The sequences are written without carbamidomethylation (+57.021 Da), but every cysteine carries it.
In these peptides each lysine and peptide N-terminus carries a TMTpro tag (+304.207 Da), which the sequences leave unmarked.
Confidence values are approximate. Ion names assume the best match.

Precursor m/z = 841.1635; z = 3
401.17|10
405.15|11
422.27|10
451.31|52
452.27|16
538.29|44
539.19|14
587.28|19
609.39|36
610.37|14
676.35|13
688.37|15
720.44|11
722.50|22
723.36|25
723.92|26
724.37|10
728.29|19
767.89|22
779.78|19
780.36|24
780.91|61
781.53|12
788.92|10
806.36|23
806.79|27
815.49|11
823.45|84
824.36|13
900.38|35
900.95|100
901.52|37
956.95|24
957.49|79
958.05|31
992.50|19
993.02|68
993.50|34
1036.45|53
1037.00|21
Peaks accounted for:
m/z 405.15: a1
m/z 451.31: y1
m/z 452.27: y1 M+1
m/z 538.29: y2
m/z 539.19: y2 M+1
m/z 609.39: y3
m/z 610.37: y3 M+1
m/z 688.37: b10++ or a4
m/z 722.50: y4
m/z 723.36: b11++
m/z 780.36: b12++
m/z 900.95: b14++
m/z 957.49: b15++
m/z 993.02: b16++
m/z 1036.45: b17++
Likeliest peptide: QLVADELTEAALQLLASK, 0.90
Mods: only the fixed ones; Chemical formula: C100[13C]14H195N23[15N]4O35; Precursor mass error: +1.1 ppm; Intensity explained: 49%; Cleavages seen: 6 of 17; Protein's organism: Streptomyces formicae; Neutral mass: 2520.469 Da

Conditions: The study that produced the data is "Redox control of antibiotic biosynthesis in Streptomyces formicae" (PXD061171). The sample originates from Streptomyces formicae. Recorded for this sample: material: whole-cell biomass; medium: SFM agar; time: 5 days growth. Peptides were generated by digestion with trypsin. Acquired on Orbitrap Eclipse with CID. Fragments were measured at unit resolution, so match them within 0.5 m/z.